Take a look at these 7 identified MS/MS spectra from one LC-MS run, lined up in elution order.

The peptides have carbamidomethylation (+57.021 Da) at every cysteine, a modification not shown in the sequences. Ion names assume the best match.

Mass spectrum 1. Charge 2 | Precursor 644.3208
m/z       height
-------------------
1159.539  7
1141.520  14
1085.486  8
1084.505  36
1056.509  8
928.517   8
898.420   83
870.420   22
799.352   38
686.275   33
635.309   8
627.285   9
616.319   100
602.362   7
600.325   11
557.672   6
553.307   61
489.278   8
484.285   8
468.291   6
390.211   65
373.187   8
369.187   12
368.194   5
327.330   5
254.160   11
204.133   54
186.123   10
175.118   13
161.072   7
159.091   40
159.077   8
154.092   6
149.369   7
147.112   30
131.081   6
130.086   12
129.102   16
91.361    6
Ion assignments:
y1	147.11
y2	204.13
y3	390.21
y4	489.28
y5	602.36
b2	254.16
b3	369.19
b6	686.28
b7	799.35
b8	898.42
b9	1084.51
b10	1141.52
y1-H2O	129.10
y1-NH3	130.09
y2-H2O	186.12
y3-NH3	373.19
a9	1056.51
precursor-H2O++	635.31
imm W	159.09
Ranked matches:
- RPDSDDIVWGK, 99%
Residues the ladder does not order: R1-P2, S4-D6

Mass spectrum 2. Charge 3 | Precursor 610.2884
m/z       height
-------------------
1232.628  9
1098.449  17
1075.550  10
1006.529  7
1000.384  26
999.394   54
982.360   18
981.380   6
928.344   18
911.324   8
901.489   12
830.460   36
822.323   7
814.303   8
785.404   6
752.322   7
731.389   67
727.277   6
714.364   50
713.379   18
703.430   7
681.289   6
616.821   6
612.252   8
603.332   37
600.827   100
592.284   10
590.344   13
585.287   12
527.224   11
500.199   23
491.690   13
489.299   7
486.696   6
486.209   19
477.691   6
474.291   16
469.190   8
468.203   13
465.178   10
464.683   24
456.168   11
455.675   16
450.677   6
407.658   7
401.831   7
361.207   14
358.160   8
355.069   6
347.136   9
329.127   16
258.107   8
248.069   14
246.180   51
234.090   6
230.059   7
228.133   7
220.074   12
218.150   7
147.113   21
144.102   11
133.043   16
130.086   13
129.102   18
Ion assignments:
y1	147.11
y2	246.18
y3	361.21
y4	474.29
y5	603.33
y6	731.39
y7	830.46
y8	901.49
b2	248.07
b3	347.14
b5	612.25
b6	727.28
b7	814.30
b7++	407.66
b8	928.34
b8++	464.68
b9	999.39
b9++	500.20
b10	1098.45
y1-H2O	129.10
y1-NH3	130.09
y6-H2O	713.38
y6-NH3	714.36
b2-H2O	230.06
b3-H2O	329.13
b8-NH3	911.32
b8-H2O++	455.68
b8-NH3++	456.17
b9-H2O	981.38
b9-NH3	982.36
b9-NH3++	491.69
a1	133.04
a2	220.07
internal-VQ	228.13
internal-QE	258.11
internal-ELD	358.16
Ranked matches:
- CSVQHDSNAVQELDVK, 99%
Residues the ladder does not order: C1-S2, Q4-H5

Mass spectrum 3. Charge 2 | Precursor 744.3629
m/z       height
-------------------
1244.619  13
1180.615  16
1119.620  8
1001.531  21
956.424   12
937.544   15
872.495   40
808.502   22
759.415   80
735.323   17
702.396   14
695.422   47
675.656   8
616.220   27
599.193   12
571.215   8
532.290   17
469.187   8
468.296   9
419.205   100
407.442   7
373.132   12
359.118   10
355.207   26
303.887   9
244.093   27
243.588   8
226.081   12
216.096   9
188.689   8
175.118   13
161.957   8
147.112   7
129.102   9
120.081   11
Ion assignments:
y1	175.12
y3	419.21
y4	532.29
y6	702.40
y7	759.42
y8	872.50
y9	1001.53
y11	1244.62
b2	244.09
b3	359.12
b5	616.22
b9	956.42
y3-CH4SO	355.21
y8-CH4SO	808.50
y9-CH4SO	937.54
b2-H2O	226.08
b5-NH3	599.19
a2	216.10
internal-EDQ	373.13
Ranked matches:
- NEDQEIGGIIPM(ox)R, 99%
Residues the ladder does not order: N1-E2, G8-I9, P11-M12

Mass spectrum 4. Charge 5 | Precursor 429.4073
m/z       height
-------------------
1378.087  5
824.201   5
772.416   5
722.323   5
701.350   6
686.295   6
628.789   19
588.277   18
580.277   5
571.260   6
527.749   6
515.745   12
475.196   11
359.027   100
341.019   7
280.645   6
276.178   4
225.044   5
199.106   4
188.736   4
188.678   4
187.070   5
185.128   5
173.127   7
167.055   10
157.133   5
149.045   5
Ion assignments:
y8++	515.75
y9++	580.28
y10++	628.79
b4	475.20
b5	588.28
b7	772.42
b5-NH3	571.26
Ranked matches:
- KECGILADPEGPFRECHK, 90%
Residues the ladder does not order: K1-G4, L6-A7, G11-K18

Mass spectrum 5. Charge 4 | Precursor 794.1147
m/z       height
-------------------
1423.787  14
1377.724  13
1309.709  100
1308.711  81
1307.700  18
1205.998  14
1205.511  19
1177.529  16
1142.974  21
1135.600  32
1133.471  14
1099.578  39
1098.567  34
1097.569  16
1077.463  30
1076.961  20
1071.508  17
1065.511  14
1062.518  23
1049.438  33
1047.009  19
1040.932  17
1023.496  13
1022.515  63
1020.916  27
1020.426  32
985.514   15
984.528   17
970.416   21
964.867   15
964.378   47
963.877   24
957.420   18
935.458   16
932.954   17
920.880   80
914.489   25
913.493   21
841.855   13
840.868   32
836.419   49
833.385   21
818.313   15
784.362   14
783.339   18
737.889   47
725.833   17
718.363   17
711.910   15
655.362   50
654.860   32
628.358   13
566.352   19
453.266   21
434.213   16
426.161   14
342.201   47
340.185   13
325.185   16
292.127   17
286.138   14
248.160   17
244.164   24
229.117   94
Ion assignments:
y3	434.21
y6	718.36
y7	833.39
y9	1062.52
y12++	725.83
y13++	783.34
y14++	840.87
y15++	920.88
y16++	970.42
y17++	1020.92
y18++	1049.44
b2	229.12
b3	342.20
y18-NH3++	1040.93
y19-H2O++	1133.47
y21-H2O++	1205.51
y21-NH3++	1206.00
Ranked matches:
- VEILYQGSWGTVCDDSWDTKDANVVCR, 90%
Residues the ladder does not order: V1-E2, L4-W9, S16-D18, T19-K20, A22-V24, V25-R27

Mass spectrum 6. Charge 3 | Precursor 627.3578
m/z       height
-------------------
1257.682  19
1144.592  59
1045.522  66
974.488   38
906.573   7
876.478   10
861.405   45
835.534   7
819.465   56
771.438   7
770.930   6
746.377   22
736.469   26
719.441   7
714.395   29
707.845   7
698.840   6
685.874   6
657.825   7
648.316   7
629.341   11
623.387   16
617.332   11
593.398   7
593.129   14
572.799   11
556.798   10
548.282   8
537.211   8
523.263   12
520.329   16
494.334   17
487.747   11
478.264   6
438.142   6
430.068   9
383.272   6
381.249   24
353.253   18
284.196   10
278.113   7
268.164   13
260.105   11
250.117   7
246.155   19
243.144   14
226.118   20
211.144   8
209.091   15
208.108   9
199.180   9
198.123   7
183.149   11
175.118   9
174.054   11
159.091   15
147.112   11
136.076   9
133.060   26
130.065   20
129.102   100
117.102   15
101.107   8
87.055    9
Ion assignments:
y1	175.12
y2	246.16
y5	617.33
y6	746.38
y7	861.41
y8	974.49
y8++	487.75
y9	1045.52
y9++	523.26
y10	1144.59
y10++	572.80
y11	1257.68
y11++	629.34
y12++	685.87
y13++	714.40
y14++	770.93
y15++	819.47
y16++	876.48
b2	243.14
b6	623.39
b7	736.47
b8	835.53
b9	906.57
b2-NH3	226.12
b7-NH3	719.44
a1	101.11
internal-PL-CO	183.15
internal-PL	211.14
internal-PLG	268.16
internal-LGL	284.20
internal-PLGL	381.25
internal-PLGLI	494.33
internal-PLGLIV	593.40
imm N	87.06
y14++ M+1	771.44
Ranked matches:
- KNPLGLIVALDENKEAR, 99%
Residues the ladder does not order: N13-E15

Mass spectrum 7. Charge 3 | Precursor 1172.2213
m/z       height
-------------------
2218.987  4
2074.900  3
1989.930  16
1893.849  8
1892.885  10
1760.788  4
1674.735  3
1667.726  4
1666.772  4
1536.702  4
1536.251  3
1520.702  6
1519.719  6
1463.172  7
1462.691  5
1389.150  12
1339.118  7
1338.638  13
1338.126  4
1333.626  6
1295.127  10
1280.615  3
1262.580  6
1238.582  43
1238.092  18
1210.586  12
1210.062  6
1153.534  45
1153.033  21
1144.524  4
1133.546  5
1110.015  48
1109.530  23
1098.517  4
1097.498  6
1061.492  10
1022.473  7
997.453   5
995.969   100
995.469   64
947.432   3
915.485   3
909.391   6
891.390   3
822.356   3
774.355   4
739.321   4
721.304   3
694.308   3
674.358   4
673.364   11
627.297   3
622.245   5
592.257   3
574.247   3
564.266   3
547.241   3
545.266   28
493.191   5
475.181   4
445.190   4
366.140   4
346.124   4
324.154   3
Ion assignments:
y5	545.27
y6	673.36
y8	915.49
y10	1133.55
y11	1262.58
y12	1333.63
y13	1519.72
y14	1666.77
y16	1892.89
y17	1989.93
y17++	995.47
y19++	1109.53
y20++	1153.03
y22++	1238.09
y24++	1338.13
b4	445.19
b5	592.26
b6	739.32
b10	1097.50
b11	1210.59
y20-NH3++	1144.52
b5-H2O	574.25
b6-H2O	721.30
b7-H2O	822.36
b8-H2O	909.39
b9-H2O	1022.47
a5	564.27
internal-PPE	324.15
internal-SEE	346.12
internal-SEEF	493.19
y17++ M+1	995.97
y20++ M+1	1153.53
Ranked matches:
- VSEEFFTSLGLSPMPPEFWAESMLEKPTDGR, 99%
Residues the ladder does not order: V1-E4, S8-L9, P13-M14, P16-E17, S22-M23, L24-E25, P27-R31

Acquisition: The sample: strain: C57BL/6J; material: feces; treatment: 20% casein protein diet. Cleaved with trypsin. Recorded with HCD fragmentation (instrument: Q Exactive HF).